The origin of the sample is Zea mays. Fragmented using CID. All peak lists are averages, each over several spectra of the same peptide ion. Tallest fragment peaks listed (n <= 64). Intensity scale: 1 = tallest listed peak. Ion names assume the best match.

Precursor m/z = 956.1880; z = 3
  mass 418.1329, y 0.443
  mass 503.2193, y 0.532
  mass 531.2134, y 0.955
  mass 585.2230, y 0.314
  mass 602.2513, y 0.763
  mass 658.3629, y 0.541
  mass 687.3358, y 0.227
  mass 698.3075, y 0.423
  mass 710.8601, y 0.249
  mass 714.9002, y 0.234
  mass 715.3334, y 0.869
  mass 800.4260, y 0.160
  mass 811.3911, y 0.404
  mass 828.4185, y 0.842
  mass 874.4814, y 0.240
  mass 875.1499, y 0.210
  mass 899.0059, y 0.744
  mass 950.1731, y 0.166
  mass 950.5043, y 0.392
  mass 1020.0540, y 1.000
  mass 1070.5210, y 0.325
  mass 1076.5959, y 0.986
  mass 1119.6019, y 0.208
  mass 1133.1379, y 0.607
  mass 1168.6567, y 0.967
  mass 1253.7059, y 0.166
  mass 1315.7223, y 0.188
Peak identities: 1119.60 -> y(11) | 1315.72 -> y(13) | 658.36 -> y(13)^2 | 714.90 -> y(14)^2 | 899.01 -> y(18)^2 | 1020.05 -> y(20)^2 | 1076.60 -> y(21)^2 | 1133.14 -> y(22)^2 | 1168.66 -> y(23)^2 | 1253.71 -> y(25)^2 | 874.48 -> y(26)^3 | 418.13 -> b(4) | 531.21 -> b(5) | 602.25 -> b(6) | 715.33 -> b(7) | 828.42 -> b(8) | 1070.52 -> b(10) | 585.22 -> b(6)-17 | 698.31 -> b(7)-17 | 811.39 -> b(8)-17 | 503.22 -> a(5) | 687.34 -> a(7) | 800.43 -> a(8) | 950.17 -> parent-18^3 | 950.50 -> parent-17^3
Suggested sequence: NMDGIALLQNPVTALPVPHETAVGALPK (90%)
Formula: C128H212N34O38S
Calculated monoisotopic mass: 2865.5422 Da
Share of listed intensity explained: 97%
Bonds covered: 11 of 27